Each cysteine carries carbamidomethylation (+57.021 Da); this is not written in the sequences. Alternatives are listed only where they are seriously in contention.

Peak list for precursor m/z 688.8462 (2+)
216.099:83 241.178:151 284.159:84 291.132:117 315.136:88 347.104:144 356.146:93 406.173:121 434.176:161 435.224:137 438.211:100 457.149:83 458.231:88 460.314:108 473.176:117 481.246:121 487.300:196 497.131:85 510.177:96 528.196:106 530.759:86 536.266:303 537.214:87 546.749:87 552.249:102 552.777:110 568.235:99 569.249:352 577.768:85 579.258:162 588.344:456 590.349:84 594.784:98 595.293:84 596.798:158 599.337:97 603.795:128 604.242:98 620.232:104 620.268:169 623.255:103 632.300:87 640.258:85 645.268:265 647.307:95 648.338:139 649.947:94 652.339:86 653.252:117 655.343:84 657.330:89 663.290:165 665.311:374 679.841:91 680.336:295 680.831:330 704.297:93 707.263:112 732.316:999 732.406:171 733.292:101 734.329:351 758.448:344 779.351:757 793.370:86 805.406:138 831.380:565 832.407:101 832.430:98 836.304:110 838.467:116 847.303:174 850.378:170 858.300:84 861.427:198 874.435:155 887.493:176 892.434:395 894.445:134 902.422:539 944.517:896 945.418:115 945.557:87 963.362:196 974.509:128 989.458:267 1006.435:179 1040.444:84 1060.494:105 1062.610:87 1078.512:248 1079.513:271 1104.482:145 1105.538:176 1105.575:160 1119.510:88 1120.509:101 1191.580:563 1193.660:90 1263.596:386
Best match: IGQWLNETSNSK
Confidence: very strong
PTMs: none
Precursor error: +3.4 ppm
Explained intensity: 24%
Bond coverage: 8 of 11
Observed mass: 1375.678 Da
Order not shown by the fragments: S9-K12
Fragment ions:
mz,ion
435.224,y4
438.211,y8-NH3++
530.759,y9-H2O++
536.266,y5
594.784,y10-H2O++
603.795,y10++
632.300,y11++
665.311,y6
679.841,precursor-H2O++
680.336,precursor-NH3++
680.831,precursor-NH3++ iso1
779.351,y7
874.435,y8-H2O
892.434,y8
1060.494,y9-H2O
1078.512,y9
1079.513,y9 iso1
1263.596,y11
Likely interfering peptide: EEDTAVYYCAR [z=2] - y4 569.249, b6 645.268, y5 732.316, y6 831.380, y7 902.422

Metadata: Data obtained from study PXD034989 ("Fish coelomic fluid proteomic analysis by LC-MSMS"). Digestion was done with trypsin. The instrument was timsTOF Pro.